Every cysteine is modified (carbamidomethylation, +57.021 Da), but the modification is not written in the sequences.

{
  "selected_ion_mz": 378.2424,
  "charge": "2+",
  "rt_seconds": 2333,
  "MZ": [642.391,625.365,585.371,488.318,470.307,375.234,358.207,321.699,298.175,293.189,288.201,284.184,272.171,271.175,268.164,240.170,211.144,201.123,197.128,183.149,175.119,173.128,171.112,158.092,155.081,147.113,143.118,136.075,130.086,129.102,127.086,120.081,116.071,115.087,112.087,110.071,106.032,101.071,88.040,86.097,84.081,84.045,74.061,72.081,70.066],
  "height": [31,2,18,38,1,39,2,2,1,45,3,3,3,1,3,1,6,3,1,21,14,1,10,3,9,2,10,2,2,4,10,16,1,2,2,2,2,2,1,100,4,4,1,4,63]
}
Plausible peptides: {"LGPLSLR": "firm, 99%"}
Explained intensity: 89%
Cleavages seen: 6 of 6
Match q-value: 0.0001
Protein: GST N-terminal domain-containing protein (PHATRDRAFT_45400, B7FXJ8)
Location: 111-117
Labelled peaks:
y1 +R: 175.119
y2 +L: 288.201
y3 +S: 375.234
y4 +L: 488.318
y5 +P: 585.371
y5++: 293.189
y6 +G: 642.391
y6++: 321.699
b2 +LG: 171.112
b3 +P: 268.164
y1-NH3: 158.092
y2-NH3: 271.175
y3-NH3: 358.207
y4-H2O: 470.307
y5-H2O++: 284.184
y6-NH3: 625.365
a2: 143.118
a3: 240.170
int GP-CO: 127.086
int GP: 155.081
int LS-CO: 173.128
int PL-CO: 183.149
int LS: 201.123
int PL: 211.144
int PLS: 298.175
imm P: 70.066
imm L/I: 86.097
imm R-NH3: 112.087

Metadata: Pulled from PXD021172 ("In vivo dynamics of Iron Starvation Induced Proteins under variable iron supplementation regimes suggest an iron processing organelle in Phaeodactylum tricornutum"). The sample is from Phaeodactylum tricornutum. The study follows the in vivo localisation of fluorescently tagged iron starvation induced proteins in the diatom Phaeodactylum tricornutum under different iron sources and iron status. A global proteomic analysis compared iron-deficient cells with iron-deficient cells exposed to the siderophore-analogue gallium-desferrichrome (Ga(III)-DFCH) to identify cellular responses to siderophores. Sample conditions: material: cells. The proteins were cleaved with trypsin. Instrument of acquisition: Q Exactive Plus.